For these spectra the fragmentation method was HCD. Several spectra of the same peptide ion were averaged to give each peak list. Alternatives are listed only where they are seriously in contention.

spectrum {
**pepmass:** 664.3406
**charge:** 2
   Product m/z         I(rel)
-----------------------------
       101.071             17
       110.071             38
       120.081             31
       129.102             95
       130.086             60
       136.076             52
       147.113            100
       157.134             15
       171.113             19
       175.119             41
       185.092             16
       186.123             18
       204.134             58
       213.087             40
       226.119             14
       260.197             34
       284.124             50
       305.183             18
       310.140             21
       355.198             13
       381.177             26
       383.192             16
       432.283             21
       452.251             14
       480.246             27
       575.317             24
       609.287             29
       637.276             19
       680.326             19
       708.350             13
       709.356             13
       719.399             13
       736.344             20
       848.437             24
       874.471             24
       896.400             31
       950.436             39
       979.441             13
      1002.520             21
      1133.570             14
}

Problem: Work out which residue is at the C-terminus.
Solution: Residue: lysine (K).

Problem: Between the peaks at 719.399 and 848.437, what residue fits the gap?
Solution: The gap is 129.038, which matches glutamate (E), residue mass 129.043.

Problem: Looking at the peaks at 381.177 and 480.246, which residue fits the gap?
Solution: Gap 99.069: valine (V), residue mass 99.068.

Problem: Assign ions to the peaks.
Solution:
147.113,y1
260.197,y2
432.283,y4
719.399,y7
848.437,y8
1133.570,y11
310.140,b3
381.177,b4
480.246,b5
609.287,b6
680.326,b7
896.400,b9
129.102,y1-H2O
130.086,y1-NH3
979.441,b10-H2O
452.251,a5
284.124,int. PDA
383.192,int. PDAV

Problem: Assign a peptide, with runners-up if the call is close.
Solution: PPDAVEATDTALK
Reliability: very strong
Next best: n/a

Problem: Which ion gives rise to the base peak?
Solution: m/z 147.113 is labelled y1, which refers to the last residue (K), charge 1+.

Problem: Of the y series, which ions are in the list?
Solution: y1, y2, y4, y7, y8 and y11.

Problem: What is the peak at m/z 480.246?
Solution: Assignment for m/z 480.246: b5, i.e. the first 5 residues (PPDAV), charge 1+.